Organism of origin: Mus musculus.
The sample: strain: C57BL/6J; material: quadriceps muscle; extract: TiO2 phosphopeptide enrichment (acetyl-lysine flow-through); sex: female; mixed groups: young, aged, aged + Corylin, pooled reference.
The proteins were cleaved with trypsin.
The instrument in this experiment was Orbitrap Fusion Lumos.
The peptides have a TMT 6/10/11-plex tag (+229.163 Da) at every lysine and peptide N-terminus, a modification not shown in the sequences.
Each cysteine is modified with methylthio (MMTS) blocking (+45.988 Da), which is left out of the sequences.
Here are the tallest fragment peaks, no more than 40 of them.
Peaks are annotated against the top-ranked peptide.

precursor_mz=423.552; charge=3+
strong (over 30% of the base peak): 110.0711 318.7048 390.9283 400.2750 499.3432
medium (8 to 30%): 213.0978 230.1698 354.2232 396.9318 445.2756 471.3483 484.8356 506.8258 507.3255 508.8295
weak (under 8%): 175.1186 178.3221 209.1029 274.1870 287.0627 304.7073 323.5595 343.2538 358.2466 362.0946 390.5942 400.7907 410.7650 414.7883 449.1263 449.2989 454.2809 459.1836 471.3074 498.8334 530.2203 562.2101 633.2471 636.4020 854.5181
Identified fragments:
* 213.0978 = y2 +HG
* 362.0946 = y3 +C
* 449.1263 = y4 +S
* 562.2101 = y5 +L
* 633.2471 = y6 +A
* 343.2538 = b1 +L
* 400.2750 = b2 +G
* 499.3432 = b3 +V
* 636.4020 = b4 +H
* 318.7048 = b4^2
* 354.2232 = b5^2 +A
* 410.7650 = b6^2 +L
* 454.2809 = b7^2 +S
* 445.2756 = b7-H2O^2
* 471.3483 = a3
* 209.1029 = int(HA)
* 287.0627 = int(CH)
* 110.0711 = Imm-H
* 230.1698 = whole tag
Peptide call: LGVHALSCHG
Chance of being right: 0.99
Molecular formula: C51[13C]4H90N15[15N]O14S2
Bonds covered: 8 of 9
Protein: L-lactate dehydrogenase A chain (Ldha, P06151)
Observed mass: 1267.634 Da